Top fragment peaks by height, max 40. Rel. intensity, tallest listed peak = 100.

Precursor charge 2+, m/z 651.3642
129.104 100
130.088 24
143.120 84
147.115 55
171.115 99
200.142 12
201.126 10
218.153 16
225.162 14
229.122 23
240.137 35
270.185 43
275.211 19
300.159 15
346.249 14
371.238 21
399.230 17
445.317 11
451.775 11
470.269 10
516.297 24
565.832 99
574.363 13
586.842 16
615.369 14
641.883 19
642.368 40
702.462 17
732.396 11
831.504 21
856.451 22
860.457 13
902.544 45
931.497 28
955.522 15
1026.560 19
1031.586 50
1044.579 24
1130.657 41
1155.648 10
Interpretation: EKLAQQSEVAAK
Assignment confidence: 0.99
Theoretical neutral mass: 1300.6987 Da
Cleavages seen: 7 of 11
From protein: DNA-binding response regulator (CKN69_10505, A0A7Z8G3W3)
Organism: Carnobacterium divergens
Observed mass: 1300.714 Da
Residues the ladder does not order: Q6-A10
Fragment assignments: 129.104 y(1)-H2O | 130.088 y(1)-NH3 | 147.115 y(1) | 200.142 y(2)-H2O | 201.126 y(2)-NH3 | 218.153 y(2) | 240.137 b(2)-H2O | 300.159 int(EVA) | 586.842 y(11)++ | 732.396 y(7) | 860.457 y(8) | 931.497 y(9) | 1026.560 y(10)-H2O | 1044.579 y(10) | 1155.648 y(11)-NH3
Probably mixed in: AVVEAEKEVAKK, charge 2, m/z 650.89; its peaks: 171.115 b(2) | 270.185 b(3) | 275.211 y(2) | 346.249 y(3) | 399.230 b(4) | 445.317 y(4) | 470.269 b(5) | 574.363 y(5) | 702.462 y(6) | 831.504 y(7) | 856.451 b(8) | 902.544 y(8) | 955.522 b(9) | 1031.586 y(9) | 1130.657 y(10)

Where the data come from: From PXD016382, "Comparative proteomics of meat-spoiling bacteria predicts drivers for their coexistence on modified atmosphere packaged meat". Sample conditions: material: bacterial cells; medium: meat simulation medium; time: exponential growth phase. The protease here was trypsin. Instrument: Q Exactive HF-X (fragmentation by HCD).